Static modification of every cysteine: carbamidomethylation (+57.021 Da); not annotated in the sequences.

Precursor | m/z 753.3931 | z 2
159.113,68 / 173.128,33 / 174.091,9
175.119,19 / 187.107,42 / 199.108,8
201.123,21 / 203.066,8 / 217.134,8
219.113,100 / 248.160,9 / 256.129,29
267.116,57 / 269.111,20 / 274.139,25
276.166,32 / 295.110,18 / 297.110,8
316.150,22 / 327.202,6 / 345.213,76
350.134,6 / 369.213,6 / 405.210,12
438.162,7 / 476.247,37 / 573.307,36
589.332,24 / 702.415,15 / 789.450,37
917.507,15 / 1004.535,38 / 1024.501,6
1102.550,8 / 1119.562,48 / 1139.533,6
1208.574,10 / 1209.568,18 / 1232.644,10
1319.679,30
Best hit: SVSLDSQSLLAETR
Match probability: 99%
Close rivals: -
PTMs: none
Chemical formula: C62H108N18O25
Theoretical neutral mass: 1504.7733 Da
Mass error: -1.1 ppm
Explained intensity: 58%
Backbone bonds with an ion: 12 of 13
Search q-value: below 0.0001
Protein match: DUF2326 domain-containing protein (SPO1235, Q5LU23)
Residues: 436-449
Organism: Ruegeria pomeroyi
Observed mass: 1504.772 Da
Residues the ladder does not order: S1-V2
Labelled peaks: 159.11 -> a2, 1119.56 -> y10, 187.11 -> b2, 1004.54 -> y9, 789.45 -> y7, 476.25 -> y4, 173.13 -> internal SL-CO, 276.17 -> y2, 1319.68 -> y12, 256.13 -> b3-H2O, 274.14 -> b3, 589.33 -> y5, 316.15 -> internal SLD, 201.12 -> internal SL, 175.12 -> y1, 702.42 -> y6, 917.51 -> y8, 405.21 -> y3, 1232.64 -> y11, 203.07 -> internal DS, 369.21 -> b4-H2O

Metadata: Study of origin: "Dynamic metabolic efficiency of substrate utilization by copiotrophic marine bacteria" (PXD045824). Species in the dataset: Alteromonas macleodii and Ruegeria pomeroyi DSS-3. Recorded for this sample: strain: DSS-3; material: cells; medium: acetate. Protein digestion was performed with trypsin. The instrument in this experiment was Orbitrap Fusion.